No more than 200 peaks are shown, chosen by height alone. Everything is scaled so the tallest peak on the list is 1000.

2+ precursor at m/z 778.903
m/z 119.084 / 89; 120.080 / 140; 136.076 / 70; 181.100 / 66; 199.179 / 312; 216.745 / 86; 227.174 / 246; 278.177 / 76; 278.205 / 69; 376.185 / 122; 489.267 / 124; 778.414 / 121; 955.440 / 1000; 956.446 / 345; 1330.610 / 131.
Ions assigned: imm F (120.080); imm Y (136.076); a2 (199.179); b2 (227.174); internal-LFD (376.185); b4 (489.267); y9 (955.440); y9+i (956.446); y12 (1330.610)
Top candidate: ILFDLPGYSTSTSR
Match probability: 60%
Also possible: another sequence or form 40%
Measured neutral mass: 1555.791 Da

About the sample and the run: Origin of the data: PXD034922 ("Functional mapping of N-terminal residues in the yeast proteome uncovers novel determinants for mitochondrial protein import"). The sample was prepared from Saccharomyces cerevisiae. Conditions of this sample: strain: BY4741; material: cells; genotype: NAT3-protein A tagged; treatment: bait Nat3p (NatB); extract: IgG affinity purification of translating ribosomes (sel-TRAP). Digestion was done with trypsin. Fragment spectra were generated by HCD and measured on Q Exactive.